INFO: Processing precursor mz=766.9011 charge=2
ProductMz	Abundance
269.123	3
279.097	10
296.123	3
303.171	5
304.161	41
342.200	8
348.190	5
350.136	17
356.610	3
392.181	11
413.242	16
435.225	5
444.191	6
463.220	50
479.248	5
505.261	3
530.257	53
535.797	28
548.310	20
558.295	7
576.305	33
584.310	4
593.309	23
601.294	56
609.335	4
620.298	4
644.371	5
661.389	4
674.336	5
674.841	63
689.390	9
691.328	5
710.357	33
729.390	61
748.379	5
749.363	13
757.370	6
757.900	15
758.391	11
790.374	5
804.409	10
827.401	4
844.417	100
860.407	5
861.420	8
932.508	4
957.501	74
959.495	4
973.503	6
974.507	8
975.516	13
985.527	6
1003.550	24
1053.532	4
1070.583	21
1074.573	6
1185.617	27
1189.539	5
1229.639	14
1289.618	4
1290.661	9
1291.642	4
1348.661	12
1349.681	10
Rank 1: LAYDLIDKAPEER
How sure: 99%
Modifications: none | Monoisotopic mass: 1531.7882 Da | Intensity explained: 83% | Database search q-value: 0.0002 | Measured neutral mass: 1531.788 Da | Cleavage: one end was not made by the enzyme
Labelled peaks: 844.417 = y7, 957.501 = y8, 674.841 = y11(2+), 729.390 = y6, 601.294 = y5, 530.257 = y4, 463.220 = b4, 304.161 = y2, 576.305 = b5, 710.357 = y12(2+), 535.797 = y9(2+), 1185.617 = y10, 1003.550 = b9, 593.309 = y10(2+), 1070.583 = y9, 548.310 = a5, 350.136 = internal AYD, 757.900 = precursor-18(2+), 1229.639 = b11, 1348.661 = y11, 758.391 = precursor-17(2+), 392.181 = internal YDL, 279.097 = internal YD, 804.409 = b7, 689.390 = b6, 342.200 = internal DLI, 558.295 = b5-18, 985.527 = b9-18, 435.225 = a4, 348.190 = b3, 479.248 = y8(2+), 661.389 = a6, 932.508 = b8, 827.401 = y7-17, 584.310 = y10-18(2+)

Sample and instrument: Source organism: Myxococcus xanthus DK 1622. Conditions of this sample: strain: DK1622 background; material: cells. Protein digestion was performed with trypsin. The instrument in this experiment was Orbitrap Exploris 480; ions were fragmented by HCD.